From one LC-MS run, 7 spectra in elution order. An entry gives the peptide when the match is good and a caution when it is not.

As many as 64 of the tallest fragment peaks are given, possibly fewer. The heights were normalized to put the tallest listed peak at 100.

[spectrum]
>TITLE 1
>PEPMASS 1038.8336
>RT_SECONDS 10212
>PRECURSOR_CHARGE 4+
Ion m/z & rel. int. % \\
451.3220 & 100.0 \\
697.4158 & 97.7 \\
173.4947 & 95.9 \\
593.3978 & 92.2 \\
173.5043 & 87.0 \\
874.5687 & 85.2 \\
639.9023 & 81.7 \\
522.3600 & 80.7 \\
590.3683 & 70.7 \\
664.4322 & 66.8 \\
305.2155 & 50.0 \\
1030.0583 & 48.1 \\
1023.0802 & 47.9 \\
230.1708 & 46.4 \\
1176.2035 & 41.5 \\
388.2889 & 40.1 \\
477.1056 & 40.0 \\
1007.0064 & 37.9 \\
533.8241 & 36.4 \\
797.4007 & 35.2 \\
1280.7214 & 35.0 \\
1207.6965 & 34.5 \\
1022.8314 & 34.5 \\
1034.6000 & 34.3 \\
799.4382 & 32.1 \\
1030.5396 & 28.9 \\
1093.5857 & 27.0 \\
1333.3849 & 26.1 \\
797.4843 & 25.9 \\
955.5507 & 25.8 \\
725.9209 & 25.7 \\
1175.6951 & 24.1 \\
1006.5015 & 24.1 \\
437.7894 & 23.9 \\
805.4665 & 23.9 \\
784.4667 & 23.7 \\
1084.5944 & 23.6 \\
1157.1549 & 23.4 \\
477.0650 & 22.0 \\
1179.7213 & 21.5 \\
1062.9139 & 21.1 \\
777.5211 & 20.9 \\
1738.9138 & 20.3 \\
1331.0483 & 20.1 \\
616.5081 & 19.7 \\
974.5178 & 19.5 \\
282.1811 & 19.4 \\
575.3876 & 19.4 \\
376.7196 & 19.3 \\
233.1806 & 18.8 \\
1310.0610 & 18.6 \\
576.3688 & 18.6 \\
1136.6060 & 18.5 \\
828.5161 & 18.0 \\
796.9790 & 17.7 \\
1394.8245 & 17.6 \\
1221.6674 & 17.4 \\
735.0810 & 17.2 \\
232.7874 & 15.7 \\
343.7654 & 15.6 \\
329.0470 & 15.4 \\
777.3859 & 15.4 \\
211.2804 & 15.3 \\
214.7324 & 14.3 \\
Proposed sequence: [+304.2071]-K[+304.2071]AEEIVN[+0.9840]GM[+15.9949]IEAAK[+304.2071]PVYTQDC[+57.0215]PLAAAK[+304.2071] selected as M+1
Probability: 0.90
Identified fragments:
mz,ion
451.32,y(1)
522.36,y(2)
593.40,y(3)
664.43,y(4)
777.52,y(5)
874.57,y(6)
437.79,y(6) 2+
1034.60,y(7)
533.82,b(4) 2+
1179.72,b(5)
590.37,b(5) 2+
639.90,b(6) 2+
697.42,b(7) 2+
725.92,b(8) 2+
799.44,b(9) 2+
1207.70,b(14) 2+
805.47,b(14) 3+
575.39,y(3)-H2O
576.37,y(3)-NH3
282.18,internal PLA
305.22,cleaved tag

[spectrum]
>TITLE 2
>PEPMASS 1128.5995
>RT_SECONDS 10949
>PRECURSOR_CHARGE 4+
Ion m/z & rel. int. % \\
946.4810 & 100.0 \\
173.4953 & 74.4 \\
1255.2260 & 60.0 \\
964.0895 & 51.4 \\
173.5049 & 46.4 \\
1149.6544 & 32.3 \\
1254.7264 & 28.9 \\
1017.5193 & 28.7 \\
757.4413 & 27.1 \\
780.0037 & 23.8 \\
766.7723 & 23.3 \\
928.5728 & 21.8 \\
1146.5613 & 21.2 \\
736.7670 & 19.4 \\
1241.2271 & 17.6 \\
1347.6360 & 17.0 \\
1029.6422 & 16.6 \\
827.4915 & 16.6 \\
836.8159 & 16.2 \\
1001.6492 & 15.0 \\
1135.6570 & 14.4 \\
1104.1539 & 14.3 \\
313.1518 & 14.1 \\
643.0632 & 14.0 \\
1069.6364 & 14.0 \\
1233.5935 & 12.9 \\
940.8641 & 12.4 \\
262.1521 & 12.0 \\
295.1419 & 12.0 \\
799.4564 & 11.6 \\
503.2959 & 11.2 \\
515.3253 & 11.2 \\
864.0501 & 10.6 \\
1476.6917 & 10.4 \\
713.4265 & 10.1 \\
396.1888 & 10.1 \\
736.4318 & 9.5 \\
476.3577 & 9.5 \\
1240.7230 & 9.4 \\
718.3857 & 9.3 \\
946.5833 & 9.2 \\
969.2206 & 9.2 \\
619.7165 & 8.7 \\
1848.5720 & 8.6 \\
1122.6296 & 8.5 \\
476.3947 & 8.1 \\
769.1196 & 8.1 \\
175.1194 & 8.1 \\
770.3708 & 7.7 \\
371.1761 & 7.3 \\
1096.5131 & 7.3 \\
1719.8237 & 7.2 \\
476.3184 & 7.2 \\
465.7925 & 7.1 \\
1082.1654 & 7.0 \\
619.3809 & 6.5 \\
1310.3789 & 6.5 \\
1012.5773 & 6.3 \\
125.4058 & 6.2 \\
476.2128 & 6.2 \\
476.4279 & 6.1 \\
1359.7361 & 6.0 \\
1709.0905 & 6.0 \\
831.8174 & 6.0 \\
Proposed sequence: [+304.2071]-RVEIQVPK[+304.2071]PAEAPNC[+57.0215]PLPSQTLENSEAPMSQLQSR selected as M+1
Probability: 0.98
Identified fragments:
mz,ion
175.12,y(1)
262.15,y(2)
503.30,y(4)
718.39,y(6)
946.48,y(8)
1017.52,y(9)
1146.56,y(10)
1233.59,y(11)
1347.64,y(12)
1476.69,y(13)
465.79,b(5) 2+
1029.64,b(6)
515.33,b(6) 2+
780.00,b(8) 2+
864.05,b(10) 2+
928.57,b(11) 2+
619.38,b(11) 3+
964.09,b(12) 2+
643.06,b(12) 3+
1069.64,b(14) 2+
713.43,b(14) 3+
1149.65,b(15) 2+
766.77,b(15) 3+
1254.73,b(17) 2+
836.82,b(17) 3+
940.86,b(20) 3+
1709.09,b(10)-H2O
1001.65,a(6)
295.14,internal PSQ-H2O
313.15,internal PSQ
371.18,internal C[+57.0215]PL
619.72,b(11) 3+ isotope
1255.23,b(17) 2+ isotope

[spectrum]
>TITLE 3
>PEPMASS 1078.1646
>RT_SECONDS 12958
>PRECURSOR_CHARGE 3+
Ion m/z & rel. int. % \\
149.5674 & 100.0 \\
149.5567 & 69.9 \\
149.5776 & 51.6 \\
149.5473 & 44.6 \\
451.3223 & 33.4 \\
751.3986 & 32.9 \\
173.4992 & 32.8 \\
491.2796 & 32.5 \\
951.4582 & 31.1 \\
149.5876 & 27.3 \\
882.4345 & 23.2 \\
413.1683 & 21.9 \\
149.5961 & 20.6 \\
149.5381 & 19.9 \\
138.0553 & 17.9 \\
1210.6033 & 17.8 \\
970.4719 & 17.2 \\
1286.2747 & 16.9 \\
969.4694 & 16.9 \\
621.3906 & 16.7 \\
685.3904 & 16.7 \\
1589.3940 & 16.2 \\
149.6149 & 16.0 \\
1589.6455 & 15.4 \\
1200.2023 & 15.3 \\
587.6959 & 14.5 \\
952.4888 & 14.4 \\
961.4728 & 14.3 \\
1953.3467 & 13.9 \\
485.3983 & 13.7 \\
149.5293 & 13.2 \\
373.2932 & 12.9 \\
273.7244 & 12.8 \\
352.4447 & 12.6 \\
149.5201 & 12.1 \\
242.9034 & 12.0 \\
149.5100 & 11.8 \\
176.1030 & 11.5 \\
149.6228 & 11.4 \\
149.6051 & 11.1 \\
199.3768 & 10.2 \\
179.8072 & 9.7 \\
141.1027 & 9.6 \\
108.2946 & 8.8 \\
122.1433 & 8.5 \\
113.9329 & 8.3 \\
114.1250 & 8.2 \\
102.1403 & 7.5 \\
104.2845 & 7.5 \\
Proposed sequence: [+304.2071]-GEPYMSIQPAEDPDDYDDGFSM[+15.9949]K[+304.2071] selected as M+1
Probability: 0.90
Identified fragments:
mz,ion
451.32,y(1)
685.39,y(3)
491.28,b(2)
751.40,b(4)
882.43,b(5)
969.47,b(6)
1210.60,b(8)
621.39,y(3)-CH4SO
951.46,b(6)-H2O
413.17,internal PAED
970.47,b(6) isotope

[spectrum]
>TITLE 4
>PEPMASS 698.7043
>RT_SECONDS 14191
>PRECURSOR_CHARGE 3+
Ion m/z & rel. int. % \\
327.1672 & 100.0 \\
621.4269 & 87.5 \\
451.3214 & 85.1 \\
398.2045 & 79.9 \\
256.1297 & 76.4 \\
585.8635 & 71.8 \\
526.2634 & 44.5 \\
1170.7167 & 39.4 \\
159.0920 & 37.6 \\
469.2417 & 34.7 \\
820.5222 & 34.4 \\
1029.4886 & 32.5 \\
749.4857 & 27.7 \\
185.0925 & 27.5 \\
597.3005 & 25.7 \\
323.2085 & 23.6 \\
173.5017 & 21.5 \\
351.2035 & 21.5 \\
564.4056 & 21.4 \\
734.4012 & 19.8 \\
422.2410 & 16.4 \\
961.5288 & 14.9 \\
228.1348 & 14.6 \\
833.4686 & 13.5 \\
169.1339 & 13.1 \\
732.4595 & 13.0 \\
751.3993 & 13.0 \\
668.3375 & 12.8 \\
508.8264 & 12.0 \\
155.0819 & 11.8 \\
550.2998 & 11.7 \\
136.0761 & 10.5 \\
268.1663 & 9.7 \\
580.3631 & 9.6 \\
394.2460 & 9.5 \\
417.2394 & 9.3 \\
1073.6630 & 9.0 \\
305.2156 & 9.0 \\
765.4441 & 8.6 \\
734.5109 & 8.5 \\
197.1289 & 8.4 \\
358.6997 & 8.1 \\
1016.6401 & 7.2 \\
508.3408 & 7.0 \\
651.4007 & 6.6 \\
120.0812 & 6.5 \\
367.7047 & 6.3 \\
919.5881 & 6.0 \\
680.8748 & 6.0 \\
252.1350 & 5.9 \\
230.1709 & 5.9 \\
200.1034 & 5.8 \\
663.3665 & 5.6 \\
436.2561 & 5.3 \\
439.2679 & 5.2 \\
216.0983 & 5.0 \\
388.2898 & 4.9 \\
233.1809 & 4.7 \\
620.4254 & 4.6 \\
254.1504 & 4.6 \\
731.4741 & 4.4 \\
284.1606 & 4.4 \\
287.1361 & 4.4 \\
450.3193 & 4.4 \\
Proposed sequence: [+304.2071]-MLSDYDWINAEK[+304.2071] selected as M+1
Probability: 0.99
Identified fragments:
mz,ion
451.32,y(1)
580.36,y(2)
651.40,y(3)
765.44,y(4)
436.26,b(1)
751.40,b(4)
1029.49,b(6)
136.08,imm Y
159.09,imm W
305.22,cleaved tag

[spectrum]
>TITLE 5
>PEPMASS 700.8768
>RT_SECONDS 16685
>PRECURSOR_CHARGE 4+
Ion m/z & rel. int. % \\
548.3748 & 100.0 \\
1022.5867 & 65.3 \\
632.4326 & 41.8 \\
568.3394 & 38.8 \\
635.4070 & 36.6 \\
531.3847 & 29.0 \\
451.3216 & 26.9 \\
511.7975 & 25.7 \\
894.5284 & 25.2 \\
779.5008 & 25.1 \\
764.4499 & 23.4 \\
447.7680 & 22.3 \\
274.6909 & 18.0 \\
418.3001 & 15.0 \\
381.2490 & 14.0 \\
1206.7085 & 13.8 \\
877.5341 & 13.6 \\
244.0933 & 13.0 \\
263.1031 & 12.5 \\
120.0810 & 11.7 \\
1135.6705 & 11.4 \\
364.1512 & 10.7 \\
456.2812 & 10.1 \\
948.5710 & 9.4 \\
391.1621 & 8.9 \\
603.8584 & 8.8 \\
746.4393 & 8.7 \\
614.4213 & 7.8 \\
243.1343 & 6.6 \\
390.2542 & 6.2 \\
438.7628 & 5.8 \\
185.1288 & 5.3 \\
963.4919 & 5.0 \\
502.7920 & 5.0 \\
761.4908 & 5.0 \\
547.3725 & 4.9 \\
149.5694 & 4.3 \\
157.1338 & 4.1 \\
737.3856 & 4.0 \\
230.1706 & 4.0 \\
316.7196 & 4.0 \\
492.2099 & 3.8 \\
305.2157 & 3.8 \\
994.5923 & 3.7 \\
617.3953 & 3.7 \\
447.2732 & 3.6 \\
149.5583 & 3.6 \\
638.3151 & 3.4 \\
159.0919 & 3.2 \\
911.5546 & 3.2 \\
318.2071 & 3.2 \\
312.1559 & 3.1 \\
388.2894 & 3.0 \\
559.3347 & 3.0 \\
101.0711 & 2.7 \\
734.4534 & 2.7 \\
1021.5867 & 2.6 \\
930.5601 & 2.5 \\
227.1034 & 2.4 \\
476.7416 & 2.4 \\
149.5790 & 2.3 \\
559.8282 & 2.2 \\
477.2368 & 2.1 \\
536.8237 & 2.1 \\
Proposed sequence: [+304.2071]-MSDVSAGGATVFPEVGASVWPK[+304.2071]
Probability: 0.60
Identified fragments:
mz,ion
451.32,y(1)
548.37,y(2)
274.69,y(2) 2+
734.45,y(3)
638.32,b(3)
737.39,b(4)
120.08,imm F
159.09,imm W
305.22,cleaved tag

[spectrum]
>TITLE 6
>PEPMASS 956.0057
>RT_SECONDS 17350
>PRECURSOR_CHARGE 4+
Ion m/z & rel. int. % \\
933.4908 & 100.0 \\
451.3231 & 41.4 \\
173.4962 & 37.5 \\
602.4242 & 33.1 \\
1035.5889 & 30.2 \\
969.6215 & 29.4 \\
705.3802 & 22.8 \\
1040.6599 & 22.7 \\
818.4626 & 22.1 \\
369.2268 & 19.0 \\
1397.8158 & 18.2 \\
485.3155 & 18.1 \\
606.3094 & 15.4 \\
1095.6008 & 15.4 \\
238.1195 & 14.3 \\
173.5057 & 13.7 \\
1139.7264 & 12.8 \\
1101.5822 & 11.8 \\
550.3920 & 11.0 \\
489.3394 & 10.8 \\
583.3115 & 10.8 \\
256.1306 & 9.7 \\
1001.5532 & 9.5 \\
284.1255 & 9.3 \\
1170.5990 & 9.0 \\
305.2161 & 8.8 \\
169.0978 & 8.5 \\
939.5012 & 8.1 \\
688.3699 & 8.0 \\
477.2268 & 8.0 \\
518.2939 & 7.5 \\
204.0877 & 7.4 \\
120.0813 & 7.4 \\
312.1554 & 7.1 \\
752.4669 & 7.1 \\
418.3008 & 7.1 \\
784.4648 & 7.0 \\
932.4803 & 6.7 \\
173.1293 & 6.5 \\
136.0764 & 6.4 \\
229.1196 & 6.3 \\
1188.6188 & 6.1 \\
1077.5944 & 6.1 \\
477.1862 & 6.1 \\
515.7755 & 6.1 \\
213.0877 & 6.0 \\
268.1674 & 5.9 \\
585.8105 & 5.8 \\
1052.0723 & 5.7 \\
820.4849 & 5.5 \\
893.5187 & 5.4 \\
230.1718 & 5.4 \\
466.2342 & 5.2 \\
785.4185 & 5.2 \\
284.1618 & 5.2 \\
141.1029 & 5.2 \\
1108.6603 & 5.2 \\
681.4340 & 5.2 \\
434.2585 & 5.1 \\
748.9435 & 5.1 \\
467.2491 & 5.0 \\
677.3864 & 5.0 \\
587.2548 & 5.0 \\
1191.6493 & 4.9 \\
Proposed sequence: [+304.2071]-EGDVLDPASLDTLSTTDFAAVEEVAPAK[+304.2071]PPR selected as M+1
Probability: 0.99
Identified fragments:
mz,ion
369.23,y(3)
969.62,y(6)
485.32,y(6) 2+
1040.66,y(7)
1139.73,y(8)
1397.82,y(10)
748.94,y(11) 2+
784.46,y(12) 2+
893.52,y(14) 2+
1001.55,y(16) 2+
1052.07,y(17) 2+
1095.60,y(18) 2+
434.26,b(1)
606.31,b(3)
705.38,b(4)
818.46,b(5)
933.49,b(6)
1101.58,b(8)
1188.62,b(9)
1170.60,b(9)-H2O
677.39,a(4)
141.10,internal PA-CO
169.10,internal PA
213.09,internal DP
229.12,internal LD
238.12,internal PAS-H2O
256.13,internal PAS
268.17,internal VAP
284.13,internal DPA
120.08,imm F
305.22,cleaved tag

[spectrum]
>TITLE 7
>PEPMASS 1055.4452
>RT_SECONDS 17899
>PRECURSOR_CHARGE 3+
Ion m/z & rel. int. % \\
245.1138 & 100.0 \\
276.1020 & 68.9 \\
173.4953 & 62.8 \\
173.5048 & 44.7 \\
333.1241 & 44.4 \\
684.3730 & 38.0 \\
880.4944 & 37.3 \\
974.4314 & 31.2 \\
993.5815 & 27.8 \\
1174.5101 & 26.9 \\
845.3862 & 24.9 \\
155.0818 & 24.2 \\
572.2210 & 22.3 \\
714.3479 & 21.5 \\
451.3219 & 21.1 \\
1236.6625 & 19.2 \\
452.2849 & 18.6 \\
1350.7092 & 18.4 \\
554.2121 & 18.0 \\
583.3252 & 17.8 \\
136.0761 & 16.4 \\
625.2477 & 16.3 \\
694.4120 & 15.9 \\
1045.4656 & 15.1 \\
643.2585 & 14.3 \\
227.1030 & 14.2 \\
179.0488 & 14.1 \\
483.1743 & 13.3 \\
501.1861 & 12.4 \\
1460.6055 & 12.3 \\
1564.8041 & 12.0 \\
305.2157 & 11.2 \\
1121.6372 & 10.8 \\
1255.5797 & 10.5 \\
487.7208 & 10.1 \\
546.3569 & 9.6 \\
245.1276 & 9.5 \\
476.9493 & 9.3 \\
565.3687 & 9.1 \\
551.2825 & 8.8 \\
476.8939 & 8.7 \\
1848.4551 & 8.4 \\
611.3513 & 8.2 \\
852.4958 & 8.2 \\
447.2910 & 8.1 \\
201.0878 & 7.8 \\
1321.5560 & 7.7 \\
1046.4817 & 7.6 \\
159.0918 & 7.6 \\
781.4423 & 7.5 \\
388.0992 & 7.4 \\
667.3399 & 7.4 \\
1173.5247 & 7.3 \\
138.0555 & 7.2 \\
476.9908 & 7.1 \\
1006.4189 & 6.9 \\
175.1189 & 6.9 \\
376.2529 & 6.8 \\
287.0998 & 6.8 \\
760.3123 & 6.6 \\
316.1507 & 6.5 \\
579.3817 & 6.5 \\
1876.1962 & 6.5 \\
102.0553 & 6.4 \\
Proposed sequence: [+304.2071]-DMYMEAEGGDGYM[+15.9949]APENGYLMEAAPE selected as M+3
Probability: 0.40
Close rivals: [+304.2071]-DMYMEAEGGDGYMAPENGYLM[+15.9949]EAAPE selected as M+3 - 0.25; [+304.2071]-DMYMEAEGGDGYM[+15.9949]APEN[+0.9840]GYLMEAAPE selected as M+2 - 0.20
Identified fragments for the leading candidate:
mz,ion
245.11,y(2)
316.15,y(3)
551.28,b(2)
714.35,b(3)
845.39,b(4)
974.43,b(5)
1045.47,b(6)
1174.51,b(7)
1460.61,b(11)
227.10,y(2)-H2O
287.10,internal GGDG
102.06,imm E
136.08,imm Y
305.22,cleaved tag

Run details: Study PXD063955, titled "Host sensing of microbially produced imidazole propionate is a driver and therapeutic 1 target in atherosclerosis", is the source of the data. The sample originates from Mus musculus. Digested with trypsin. Run on Orbitrap Fusion, fragmented with HCD.